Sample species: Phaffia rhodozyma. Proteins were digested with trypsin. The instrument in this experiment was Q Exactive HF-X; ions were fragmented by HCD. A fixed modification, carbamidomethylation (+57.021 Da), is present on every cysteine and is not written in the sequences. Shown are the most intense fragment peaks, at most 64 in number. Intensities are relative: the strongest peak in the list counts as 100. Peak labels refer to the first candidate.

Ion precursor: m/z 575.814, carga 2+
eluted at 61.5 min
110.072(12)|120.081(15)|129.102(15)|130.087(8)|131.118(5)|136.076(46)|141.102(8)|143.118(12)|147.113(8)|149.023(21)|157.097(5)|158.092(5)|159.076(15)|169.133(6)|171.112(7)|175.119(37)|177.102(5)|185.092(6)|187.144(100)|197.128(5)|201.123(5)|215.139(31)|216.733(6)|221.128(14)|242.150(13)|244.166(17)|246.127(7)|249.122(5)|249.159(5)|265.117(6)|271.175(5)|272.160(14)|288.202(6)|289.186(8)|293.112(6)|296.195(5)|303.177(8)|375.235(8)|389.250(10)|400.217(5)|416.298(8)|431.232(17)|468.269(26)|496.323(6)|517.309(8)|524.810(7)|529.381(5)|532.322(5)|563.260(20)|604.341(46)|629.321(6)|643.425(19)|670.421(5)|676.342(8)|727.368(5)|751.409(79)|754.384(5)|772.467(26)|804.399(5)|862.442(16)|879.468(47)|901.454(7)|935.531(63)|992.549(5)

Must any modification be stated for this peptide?
No, nothing to report.

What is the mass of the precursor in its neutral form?
1149.613 Da; that is (m/z − 1.00728) times 2.

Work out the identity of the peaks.
120.081 = imm(F) | 158.092 = y1-NH3 | 159.076 = b2 | 175.119 = y1 | 244.166 = a3 | 271.175 = y2-NH3 | 272.160 = b3 | 288.202 = y2 | 389.250 = y3 | 400.217 = b4 | 431.232 = y7-H2O++ | 517.309 = y4 | 604.341 = y5 | 751.409 = y6 | 862.442 = y7-NH3 | 879.468 = y7 | 992.549 = y8

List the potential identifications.
TGLQFSQTLR
Probability: 99%
Probably co-isolated: TLYENLLKR, charge 2, m/z 575.33; its peaks: 215.139 = b2 | 416.298 = y3 | 529.381 = y4 | 643.425 = y5 | 772.467 = y6 | 935.531 = y7